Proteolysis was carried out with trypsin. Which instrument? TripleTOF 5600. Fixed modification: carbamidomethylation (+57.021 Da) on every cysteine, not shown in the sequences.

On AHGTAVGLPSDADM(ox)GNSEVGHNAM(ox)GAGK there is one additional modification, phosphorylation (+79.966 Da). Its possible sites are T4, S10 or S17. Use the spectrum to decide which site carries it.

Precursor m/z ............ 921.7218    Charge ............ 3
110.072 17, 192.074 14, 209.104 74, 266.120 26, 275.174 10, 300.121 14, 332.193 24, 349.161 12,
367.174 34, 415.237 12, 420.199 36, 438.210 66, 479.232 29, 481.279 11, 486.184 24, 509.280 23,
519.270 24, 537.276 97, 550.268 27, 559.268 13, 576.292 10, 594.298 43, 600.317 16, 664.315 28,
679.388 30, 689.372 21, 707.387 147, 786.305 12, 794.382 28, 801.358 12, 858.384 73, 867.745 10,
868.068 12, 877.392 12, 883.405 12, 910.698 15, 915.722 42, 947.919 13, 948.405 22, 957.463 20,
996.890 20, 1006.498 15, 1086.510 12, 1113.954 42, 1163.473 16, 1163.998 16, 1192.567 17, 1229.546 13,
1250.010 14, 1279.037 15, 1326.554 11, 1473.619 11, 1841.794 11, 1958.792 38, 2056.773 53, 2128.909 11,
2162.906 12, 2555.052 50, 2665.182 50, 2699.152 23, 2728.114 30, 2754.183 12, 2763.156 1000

The site of modification is S17; the peptide is AHGTAVGLPSDADM(ox)GNS(ph)EVGHNAM(ox)GAGK. The signal assigned to y15(2+) at 786.305, b11 at 1006.498 and b13 at 1192.567 is compatible with S17 and not with S10. The observation of b5 at 438.210, b6 at 537.276 and b8 at 707.387 is consistent with S17 and inconsistent with T4.

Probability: 0.99
Labelled peaks:
110.072,imm(H)
209.104,b2
266.120,b3
275.174,y3
300.121,internal-PSD
332.193,y4
349.161,b4-H2O
367.174,b4
420.199,b5-H2O
438.210,b5
479.232,y5
486.184,internal-PSDAD
509.280,a6
519.270,b6-H2O
537.276,b6
550.268,y6
576.292,b7-H2O
594.298,b7
664.315,y7
679.388,a8
689.372,b8-H2O
707.387,b8
786.305,y15(2+)
801.358,y8
858.384,y9
915.722,prec-H2O(3+)
957.463,y10
1006.498,b11
1086.510,y11
1113.954,y22(2+)
1163.473,y23(2+)
1192.567,b13
1473.619,y15-H3PO4
1958.792,y20-H3PO4
2056.773,y20
2128.909,y22-H3PO4
2555.052,y26
2763.156,prec